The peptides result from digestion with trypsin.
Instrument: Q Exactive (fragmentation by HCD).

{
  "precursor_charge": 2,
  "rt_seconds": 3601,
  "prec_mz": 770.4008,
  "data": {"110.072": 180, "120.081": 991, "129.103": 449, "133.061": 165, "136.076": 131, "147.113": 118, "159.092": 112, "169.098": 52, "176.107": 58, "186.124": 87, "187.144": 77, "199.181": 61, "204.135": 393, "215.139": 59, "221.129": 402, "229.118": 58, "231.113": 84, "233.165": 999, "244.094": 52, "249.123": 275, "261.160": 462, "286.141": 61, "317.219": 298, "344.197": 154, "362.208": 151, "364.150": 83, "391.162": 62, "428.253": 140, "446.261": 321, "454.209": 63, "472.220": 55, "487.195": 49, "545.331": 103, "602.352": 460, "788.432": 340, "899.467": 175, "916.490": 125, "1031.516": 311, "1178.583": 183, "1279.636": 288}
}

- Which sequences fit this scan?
  IFTFDQWGVELGK
Confidence: 0.99
Not ruled out: none

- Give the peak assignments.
  233.165 = a2, 120.081 = immonium F, 261.160 = b2, 602.352 = y6, 129.103 = y1-18, 221.129 = internal-FT-28, 204.135 = y2, 788.432 = y7, 446.261 = y4, 1031.516 = y9, 317.219 = y3, 1279.636 = y11, 249.123 = internal-FT, 1178.583 = y10, 899.467 = y8-17, 344.197 = b3-18, 362.208 = b3, 428.253 = y4-18, 916.490 = y8, 147.113 = y1, 159.092 = immonium W, 545.331 = y5, 186.124 = y2-18, 231.113 = internal-FT-18, 364.150 = internal-TFD, 391.162 = internal-FDQ, 286.141 = internal-GVE, 229.118 = internal-VE, 472.220 = internal-WGVE, 244.094 = internal-DQ, 487.195 = internal-DQWG

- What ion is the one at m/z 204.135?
  Ion: y2. m/z: 204.135. Corresponds to the last 2 residues (GK), charge 1+.

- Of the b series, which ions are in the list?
  b2 and b3.